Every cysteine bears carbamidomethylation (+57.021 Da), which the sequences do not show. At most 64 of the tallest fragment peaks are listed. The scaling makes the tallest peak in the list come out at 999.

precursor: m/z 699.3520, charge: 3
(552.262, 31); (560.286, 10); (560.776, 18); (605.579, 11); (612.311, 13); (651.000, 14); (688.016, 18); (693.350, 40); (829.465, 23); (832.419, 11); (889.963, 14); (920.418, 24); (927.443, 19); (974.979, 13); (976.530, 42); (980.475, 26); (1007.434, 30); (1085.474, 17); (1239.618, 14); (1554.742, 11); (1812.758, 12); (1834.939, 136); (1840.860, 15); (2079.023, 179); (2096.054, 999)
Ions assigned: 829.465 y7; 976.530 y8; 1834.939 y17; 974.979 y18^2+; 920.418 b9; 1007.434 b10; 560.776 b11^2+; 1554.742 b14; 552.262 b11-NH3^2+; 693.350 p-H2O^3+; 2096.054 p
Sequences that fit:
  FNGGGHVNHSIFWTNLAPK [90%]
Mods: none
Chemical formula: C97H138N28O25
Monoisotopic mass: 2095.0388 Da
Precursor error: -2.2 ppm
Share of listed intensity explained: 79%
Backbone bonds with an ion: 7 of 18
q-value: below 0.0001

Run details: Derived from Phytophthora nicotianae. The sample: material: zoospore flagella membrane fraction; time: zoospore stage; medium: V8 liquid medium, then 2% water agar for 7 days, zoospores released in water; extract: membrane-enriched (Mem-PER), SDS-PAGE gel band in-gel tryptic digest. Proteolysis: trypsin. The spectra were recorded on timsTOF Pro.